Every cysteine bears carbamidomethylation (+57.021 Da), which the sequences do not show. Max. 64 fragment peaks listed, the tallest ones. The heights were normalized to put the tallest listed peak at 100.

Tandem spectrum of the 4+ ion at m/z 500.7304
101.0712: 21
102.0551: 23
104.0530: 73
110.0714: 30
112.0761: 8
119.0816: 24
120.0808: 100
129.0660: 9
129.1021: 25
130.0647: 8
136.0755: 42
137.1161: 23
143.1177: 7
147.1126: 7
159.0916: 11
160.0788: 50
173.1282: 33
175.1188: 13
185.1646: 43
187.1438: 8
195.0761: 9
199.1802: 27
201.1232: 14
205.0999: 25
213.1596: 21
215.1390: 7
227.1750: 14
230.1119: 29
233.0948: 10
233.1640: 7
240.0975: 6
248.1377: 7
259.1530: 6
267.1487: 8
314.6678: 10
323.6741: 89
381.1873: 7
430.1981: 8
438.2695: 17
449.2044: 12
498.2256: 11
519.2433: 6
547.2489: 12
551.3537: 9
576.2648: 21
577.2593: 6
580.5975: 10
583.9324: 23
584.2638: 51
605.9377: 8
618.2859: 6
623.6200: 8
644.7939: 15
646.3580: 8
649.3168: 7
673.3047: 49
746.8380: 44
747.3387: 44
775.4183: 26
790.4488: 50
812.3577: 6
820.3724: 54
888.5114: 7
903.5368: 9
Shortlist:
  MTQFFGHNFEDERWR (prob. 99%)
Formula: C90H122N26O25S
Theoretical neutral mass: 1998.8795 Da
Backbone bonds with an ion: 12 of 14
From protein: DmX-like protein 1 (DMXL1, Q9Y485)
Protein positions: 1664-1678
Organism: Homo sapiens
Observed mass: 1998.892 Da
Stretches of unproven order: F9-E10, R13-W14
Peak annotations: 101.0712 [imm(Q)]; 102.0551 [imm(E)]; 104.0530 [imm(M)]; 110.0714 [imm(H)]; 120.0808 [imm(F)]; 159.0916 [imm(W)]; 175.1188 [y1]; 205.0999 [a2]; 230.1119 [int. TQ]; 233.0948 [b2]; 259.1530 [y3++]; 314.6678 [y4-H2O++]; 323.6741 [y4++]; 381.1873 [y5++]; 430.1981 [y9+++]; 449.2044 [y10+++]; 498.2256 [y11+++]; 519.2433 [y7++]; 547.2489 [y12+++]; 576.2648 [y8++]; 623.6200 [y14+++]; 644.7939 [y9++]; 673.3047 [y10++]; 746.8380 [y11++]; 747.3387 [y11++ M+1]; 820.3724 [y12++]

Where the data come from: The biological source of the sample is Homo sapiens. Recorded for this sample: material: prostate tissue (FFPE radical prostatectomy); extract: whole cell protein extract, SAX fractionated; method: Super-SILAC spike-in reference, Q Exactive. The digestion used trypsin. Ion dissociation was performed by HCD.